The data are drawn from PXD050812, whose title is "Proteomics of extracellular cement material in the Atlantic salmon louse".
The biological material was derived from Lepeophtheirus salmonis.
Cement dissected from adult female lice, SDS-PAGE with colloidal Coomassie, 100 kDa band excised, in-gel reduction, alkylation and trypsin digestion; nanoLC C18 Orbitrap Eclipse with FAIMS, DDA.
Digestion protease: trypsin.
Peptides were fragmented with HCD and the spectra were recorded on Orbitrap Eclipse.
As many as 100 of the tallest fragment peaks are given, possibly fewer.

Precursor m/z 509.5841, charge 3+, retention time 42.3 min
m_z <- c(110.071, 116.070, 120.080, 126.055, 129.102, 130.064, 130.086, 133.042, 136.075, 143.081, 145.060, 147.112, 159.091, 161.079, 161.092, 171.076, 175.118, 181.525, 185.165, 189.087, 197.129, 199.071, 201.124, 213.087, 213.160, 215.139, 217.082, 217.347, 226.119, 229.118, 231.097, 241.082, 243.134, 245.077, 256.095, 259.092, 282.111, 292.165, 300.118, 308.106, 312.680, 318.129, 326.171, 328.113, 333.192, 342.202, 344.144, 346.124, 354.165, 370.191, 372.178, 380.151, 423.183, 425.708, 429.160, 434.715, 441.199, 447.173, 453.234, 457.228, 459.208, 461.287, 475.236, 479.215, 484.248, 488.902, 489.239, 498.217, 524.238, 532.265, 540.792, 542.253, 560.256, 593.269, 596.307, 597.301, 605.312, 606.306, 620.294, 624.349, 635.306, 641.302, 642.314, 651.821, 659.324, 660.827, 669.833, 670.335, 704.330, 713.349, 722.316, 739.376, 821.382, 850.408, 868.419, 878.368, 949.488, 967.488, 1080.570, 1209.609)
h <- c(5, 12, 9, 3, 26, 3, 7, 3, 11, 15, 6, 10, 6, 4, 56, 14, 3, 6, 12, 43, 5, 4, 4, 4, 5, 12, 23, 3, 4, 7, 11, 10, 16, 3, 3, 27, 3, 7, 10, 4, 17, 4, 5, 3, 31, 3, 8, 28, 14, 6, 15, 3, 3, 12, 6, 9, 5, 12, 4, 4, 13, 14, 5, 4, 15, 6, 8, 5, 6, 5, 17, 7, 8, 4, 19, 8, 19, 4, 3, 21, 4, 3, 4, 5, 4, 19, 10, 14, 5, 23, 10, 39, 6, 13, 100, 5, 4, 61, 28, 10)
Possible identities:
* TSEELVEDYKWK, probability 0.99
PTMs: none; Formula: C69H103N15O24; Precursor mass error: +0.3 ppm; Intensity explained: 81%; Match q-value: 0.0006
Annotated peaks: 147.112 [y1], 333.192 [y2], 461.287 [y3], 624.349 [y4], 312.680 [y4^2], 739.376 [y5], 370.191 [y5^2], 868.419 [y6], 434.715 [y6^2], 967.488 [y7], 484.248 [y7^2], 1080.570 [y8], 540.792 [y8^2], 1209.609 [y9], 605.312 [y9^2], 669.833 [y10^2], 713.349 [y11^2], 189.087 [b2], 318.129 [b3], 447.173 [b4], 560.256 [b5], 659.324 [b6], 129.102 [y1-H2O], 130.086 [y1-NH3], 850.408 [y6-H2O], 425.708 [y6-H2O^2], 596.307 [y9-H2O^2], 660.827 [y10-H2O^2], 171.076 [b2-H2O], 300.118 [b3-H2O], 429.160 [b4-H2O], 161.092 [a2], 185.165 [internal LV-CO], 199.071 [internal SE-H2O], 201.124 [internal VE-CO], 213.160 [internal LV], 215.139 [internal EL-CO], 217.082 [internal SE], 229.118 [internal VE], 231.097 [internal EE-CO], 241.082 [internal EE-H2O], 243.134 [internal EL], 245.077 [internal ED], 259.092 [internal EE], 292.165 [internal YK], 328.113 [internal SEE-H2O], 342.202 [internal ELV], 344.144 [internal VED], 346.124 [internal SEE], 354.165 [internal EEL-H2O], 372.178 [internal EEL], 457.228 [internal LVED], 459.208 [internal SEEL], 593.269 [internal DYKW], 136.075 [immonium Y], 159.091 [immonium W], 670.335 [y10^2+i]